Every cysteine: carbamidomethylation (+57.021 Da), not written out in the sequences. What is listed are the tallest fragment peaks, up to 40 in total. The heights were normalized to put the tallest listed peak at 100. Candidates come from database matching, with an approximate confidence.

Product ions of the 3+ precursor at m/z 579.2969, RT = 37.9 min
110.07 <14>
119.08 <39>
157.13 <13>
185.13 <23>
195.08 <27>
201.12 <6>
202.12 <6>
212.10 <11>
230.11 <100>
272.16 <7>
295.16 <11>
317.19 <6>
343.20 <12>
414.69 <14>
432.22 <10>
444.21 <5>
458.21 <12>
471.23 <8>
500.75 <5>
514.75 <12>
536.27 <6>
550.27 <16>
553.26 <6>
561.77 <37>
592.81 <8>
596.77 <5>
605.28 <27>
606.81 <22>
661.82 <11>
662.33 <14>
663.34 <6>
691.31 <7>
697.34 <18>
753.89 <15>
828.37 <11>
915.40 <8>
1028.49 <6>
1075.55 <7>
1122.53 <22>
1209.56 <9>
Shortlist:
- TQIALSPNNHEVHIY - 99%
Mods: none
Chemical formula: C77H118N22O24
Calculated monoisotopic mass: 1734.8689 Da
Precursor mass error: -0.0 ppm
Intensity explained: 63%
Backbone bonds with an ion: 7 of 14
Protein match: Actin-related protein 2/3 complex subunit 1A (ARPC1A, Q92747)
Location: 21-35
Protein's organism: Homo sapiens
Observed mass: 1734.869 Da
Residues the ladder does not order: T1-Q2, P7-V12, I14-Y15
Fragment ions: 110.07 imm(H) | 157.13 internal-IA-CO | 185.13 internal-IA | 201.12 internal-LS | 202.12 a2 | 212.10 b2-H2O | 230.11 b2 | 272.16 internal-ALS | 295.16 y2 | 343.20 b3 | 432.22 y3 | 561.77 y9++ | 596.77 y10-NH3++ | 605.28 y10++ | 661.82 y11++ | 662.33 y11++ M+1 | 691.31 internal-PNNHEV | 697.34 y12++ | 753.89 y13++ | 1122.53 y9 | 1209.56 y10

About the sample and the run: The sample was taken from Homo sapiens. MS2 fragmentation method: HCD.